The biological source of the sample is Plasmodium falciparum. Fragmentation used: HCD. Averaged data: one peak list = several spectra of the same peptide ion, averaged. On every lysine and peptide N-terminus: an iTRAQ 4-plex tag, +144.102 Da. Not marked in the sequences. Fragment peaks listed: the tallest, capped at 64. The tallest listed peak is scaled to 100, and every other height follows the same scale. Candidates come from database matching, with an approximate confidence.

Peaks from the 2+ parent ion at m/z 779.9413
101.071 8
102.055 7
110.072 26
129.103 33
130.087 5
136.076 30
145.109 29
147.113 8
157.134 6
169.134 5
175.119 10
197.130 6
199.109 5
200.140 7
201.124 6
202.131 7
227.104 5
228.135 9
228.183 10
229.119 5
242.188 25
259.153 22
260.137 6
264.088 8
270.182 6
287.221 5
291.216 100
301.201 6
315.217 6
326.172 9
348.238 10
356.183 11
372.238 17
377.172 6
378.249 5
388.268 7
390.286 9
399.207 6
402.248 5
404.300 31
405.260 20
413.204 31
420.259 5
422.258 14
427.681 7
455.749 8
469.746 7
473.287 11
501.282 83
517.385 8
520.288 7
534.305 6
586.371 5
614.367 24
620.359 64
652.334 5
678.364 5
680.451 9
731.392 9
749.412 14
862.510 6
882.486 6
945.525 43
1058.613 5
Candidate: NLEIPVEPTMK (prob. 0.99)
Molecular formula: C64[13C]6H119N15[15N]2O20S
Share of listed intensity explained: 51%
Cleavages seen: 7 of 10
Residues whose order the peaks leave open: P5-E7, P8-T9
Identified fragments:
m/z 102.06: imm E
m/z 145.11: whole tag
m/z 169.13: int. PV-CO
m/z 197.13: int. PV
m/z 199.11: int. PT
m/z 201.12: int. VE-CO
m/z 227.10: int. EP
m/z 229.12: int. VE
m/z 259.15: b1
m/z 291.22: y1
m/z 326.17: int. PVE
m/z 372.24: b2
m/z 422.26: y2
m/z 473.29: a3
m/z 501.28: b3
m/z 586.37: a4
m/z 614.37: b4
m/z 620.36: y4
m/z 731.39: y5-H2O
m/z 945.53: y7
m/z 1058.61: y8